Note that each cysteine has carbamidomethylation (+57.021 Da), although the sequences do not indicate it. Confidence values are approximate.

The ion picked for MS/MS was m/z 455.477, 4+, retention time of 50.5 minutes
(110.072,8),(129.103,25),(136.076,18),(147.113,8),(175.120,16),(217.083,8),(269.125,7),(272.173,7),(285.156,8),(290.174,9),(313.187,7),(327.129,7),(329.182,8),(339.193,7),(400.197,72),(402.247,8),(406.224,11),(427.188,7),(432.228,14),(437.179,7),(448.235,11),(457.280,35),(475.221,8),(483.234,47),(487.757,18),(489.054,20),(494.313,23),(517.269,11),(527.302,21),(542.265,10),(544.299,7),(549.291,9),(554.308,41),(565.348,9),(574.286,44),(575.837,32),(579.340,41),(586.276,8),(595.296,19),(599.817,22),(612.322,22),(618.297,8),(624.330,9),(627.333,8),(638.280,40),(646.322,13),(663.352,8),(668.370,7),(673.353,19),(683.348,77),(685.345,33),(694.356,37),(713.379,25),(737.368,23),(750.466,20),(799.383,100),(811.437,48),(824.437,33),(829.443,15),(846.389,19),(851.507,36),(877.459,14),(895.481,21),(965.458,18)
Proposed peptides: {"HRYEVNPSVVGSM(+15.99)EAK": 0.90}
PTMs: oxidation on M13
Monoisotopic mass: 1817.8730 Da
Explained intensity: 33%
Cleavages seen: 5 of 15
Protein: CTP synthase (BN1205_105030, B6KVB6)
Position in protein: 558-573
Organism: Toxoplasma gondii
Order not shown by the fragments: H1-E4, P7-V10, G11-A15
Assigned peaks:
m/z 799.383: b6
m/z 400.197: b6(2+)
m/z 483.234: b8-H2O(2+)
m/z 574.286: y6-CH4SO
m/z 638.280: y6
m/z 685.345: b5
m/z 129.103: y1-H2O
m/z 673.353: y7-CH4SO
m/z 965.458: b8-H2O
m/z 136.076: immonium Y
m/z 586.276: b4
m/z 147.113: y1
m/z 110.072: immonium H
m/z 329.182: y3-H2O

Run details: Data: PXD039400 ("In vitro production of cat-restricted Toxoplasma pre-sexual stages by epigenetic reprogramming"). Species in the dataset: Homo sapiens and Toxoplasma gondii RH. The study tests whether the transcription factors AP2XII-1 and AP2XI-2 repress merozoite genes in Toxoplasma tachyzoites. Human fibroblasts were infected with an RH strain in which both factors carry auxin-inducible degrons. The cells were treated with indole-3-acetic acid for 24, 32 or 48 h or mock-treated, and whole-proteome changes were measured in three biological replicates per condition. Sample conditions: strain: RH AP2XII-1 mAID / AP2XI-2 mAID; material: infected human foreskin fibroblast cells; genotype: AP2XII-1 and AP2XI-2 conditional double knockdown (auxin-inducible degron); treatment: indole-3-acetic acid (AP2 depletion); time: 48 h; medium: DMEM with 10% fetal bovine serum. The protease here was trypsin. Instrument = Q Exactive HF.